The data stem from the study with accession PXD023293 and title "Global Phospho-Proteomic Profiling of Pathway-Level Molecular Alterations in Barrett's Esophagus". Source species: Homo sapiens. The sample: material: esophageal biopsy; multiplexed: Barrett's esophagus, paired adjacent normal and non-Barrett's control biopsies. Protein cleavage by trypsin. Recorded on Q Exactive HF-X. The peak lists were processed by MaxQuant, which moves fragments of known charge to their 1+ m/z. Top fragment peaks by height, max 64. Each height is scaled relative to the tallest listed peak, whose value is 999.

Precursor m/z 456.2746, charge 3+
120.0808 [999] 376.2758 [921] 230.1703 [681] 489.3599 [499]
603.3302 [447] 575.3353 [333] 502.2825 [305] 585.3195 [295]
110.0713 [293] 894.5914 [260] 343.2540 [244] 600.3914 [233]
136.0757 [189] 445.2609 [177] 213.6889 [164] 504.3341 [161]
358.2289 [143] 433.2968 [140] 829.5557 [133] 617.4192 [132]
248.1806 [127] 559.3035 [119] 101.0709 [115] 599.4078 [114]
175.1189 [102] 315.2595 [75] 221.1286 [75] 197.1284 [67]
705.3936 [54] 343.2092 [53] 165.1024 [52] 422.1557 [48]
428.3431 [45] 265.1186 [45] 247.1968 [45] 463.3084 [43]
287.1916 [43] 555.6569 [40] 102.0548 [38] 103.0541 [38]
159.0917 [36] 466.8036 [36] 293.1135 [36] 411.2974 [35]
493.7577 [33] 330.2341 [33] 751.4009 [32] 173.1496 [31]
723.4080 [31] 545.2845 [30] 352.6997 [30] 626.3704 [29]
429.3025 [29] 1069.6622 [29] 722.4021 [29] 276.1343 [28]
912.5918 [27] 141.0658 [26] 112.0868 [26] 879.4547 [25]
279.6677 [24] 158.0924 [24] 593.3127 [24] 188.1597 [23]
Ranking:
1. [TMT6plex]-GASGTFQLK[TMT6plex] (prob. 99%)
Modifications: a TMT 6/10/11-plex tag on the N-terminus and a TMT 6/10/11-plex tag on K9
Chemical formula: C56[13C]8H105N13[15N]2O17
Monoisotopic mass: 1365.8022 Da
Backbone bonds with an ion: 8 of 8
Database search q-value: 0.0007
From protein: Heterochromatin protein 1-binding protein 3 (HP1BP3, Q5SSJ5)
Stretches of unproven order: none
Peak labels:
  101.0709 Imm-Q
  120.0808 Imm-F
  230.1703 cleaved tag
  276.1343 int(FQ)
  287.1916 b1
  330.2341 a2
  358.2289 b2
  376.2758 y1
  445.2609 b3
  489.3599 y2
  502.2825 b4
  575.3353 a5
  585.3195 b5-H2O
  599.4078 y3-H2O
  600.3914 y3-NH3
  603.3302 b5
  617.4192 y3